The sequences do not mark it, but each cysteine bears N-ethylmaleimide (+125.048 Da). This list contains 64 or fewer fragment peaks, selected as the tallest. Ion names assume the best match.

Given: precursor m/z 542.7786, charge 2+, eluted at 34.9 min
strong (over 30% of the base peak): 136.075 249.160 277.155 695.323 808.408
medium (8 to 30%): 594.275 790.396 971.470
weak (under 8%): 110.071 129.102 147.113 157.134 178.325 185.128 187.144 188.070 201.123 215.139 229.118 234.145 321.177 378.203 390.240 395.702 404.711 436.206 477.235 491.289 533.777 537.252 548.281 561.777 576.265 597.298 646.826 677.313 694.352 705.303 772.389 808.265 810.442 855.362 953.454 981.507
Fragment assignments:
* 147.113 = y1 +K
* 234.145 = y2 +S
* 321.177 = y3 +S
* 436.206 = y4 +D
* 537.252 = y5 +T
* 594.275 = y6 +G
* 695.323 = y7 +T
* 808.408 = y8 +L
* 404.711 = y8^2
* 971.470 = y9 +Y
* 277.155 = b2 +LY
* 390.240 = b3 +L
* 491.289 = b4 +T
* 129.102 = y1-H2O
* 576.265 = y6-H2O
* 677.313 = y7-H2O
* 790.396 = y8-H2O
* 395.702 = y8-H2O^2
* 953.454 = y9-H2O
* 477.235 = y9-H2O^2
* 249.160 = a2
* 533.777 = prec-H2O^2
* 187.144 = LT-CO internal
* 215.139 = LT internal
* 378.203 = YLT internal
* 136.075 = imm(Y)
Top hit: LYLTGTDSSK
Assignment confidence: 0.99
Mods: none
Elemental formula: C47H77N11O18
Calculated mass: 1083.5448 Da
Matched intensity: 94%
Bond coverage: 9 of 9
Precursor neutral mass: 1083.543 Da

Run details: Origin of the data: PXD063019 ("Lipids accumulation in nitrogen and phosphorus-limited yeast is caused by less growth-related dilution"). Species listed for the study: Yarrowia lipolytica and Rhodotorula toruloides. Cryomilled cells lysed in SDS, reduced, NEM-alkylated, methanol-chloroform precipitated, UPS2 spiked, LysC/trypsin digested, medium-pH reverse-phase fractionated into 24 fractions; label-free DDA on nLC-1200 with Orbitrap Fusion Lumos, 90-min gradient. Sample conditions: strain: IFO0880; material: cells; method: label-free data-dependent acquisition, Orbitrap Fusion Lumos. The sample was digested using trypsin. Frag. method: HCD.